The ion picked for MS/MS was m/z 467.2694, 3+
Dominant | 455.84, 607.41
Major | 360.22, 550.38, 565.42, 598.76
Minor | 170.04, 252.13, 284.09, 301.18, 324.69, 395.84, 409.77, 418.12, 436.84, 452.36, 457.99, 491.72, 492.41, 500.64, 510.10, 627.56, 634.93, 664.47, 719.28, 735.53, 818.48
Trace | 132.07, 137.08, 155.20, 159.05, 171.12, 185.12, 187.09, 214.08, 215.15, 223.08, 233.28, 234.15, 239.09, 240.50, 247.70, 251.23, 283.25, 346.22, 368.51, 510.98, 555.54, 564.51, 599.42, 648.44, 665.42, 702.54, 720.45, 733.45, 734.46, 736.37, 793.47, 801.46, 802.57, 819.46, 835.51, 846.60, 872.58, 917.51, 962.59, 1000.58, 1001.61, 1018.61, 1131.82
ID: WNVQHAVVTIPK[+8.0142] [very strong, 99%]
Chemical formula: C59[13C]6H102N16[15N]2O16; Calculated mass: 1398.7863 Da; Mass error: +0.0 ppm; Bonds covered: 8 of 11; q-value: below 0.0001; Order not fixed by the main ion series: V8-I10, P11-K12
Ion assignments:
mz,ion
137.08,y1-H2O
252.13,y2
284.09,b2-NH3
301.18,b2
368.51,y7++
418.12,b7++
436.84,y8++
500.64,y9++
550.38,y10++
565.42,y5
607.41,y11++
648.44,b5-NH3
664.47,y6
735.53,y7
835.51,b7
872.58,y8
917.51,b8-NH3
1000.58,y9
1001.61,y9 isotope
1018.61,b9-NH3

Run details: Organism of origin: Staphylococcus aureus subsp. aureus str. Newman. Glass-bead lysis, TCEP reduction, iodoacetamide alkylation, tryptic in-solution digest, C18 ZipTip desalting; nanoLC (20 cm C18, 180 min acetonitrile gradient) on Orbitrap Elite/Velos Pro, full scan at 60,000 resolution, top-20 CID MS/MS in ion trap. Sample details: strain: Newman; material: cells; medium: chemically defined medium without methionine; treatment: methionine addition after methionine deprivation; dose: 10 mM methionine. The proteins were cleaved with trypsin. Fragment masses are of low resolution, good to about 0.5 m/z.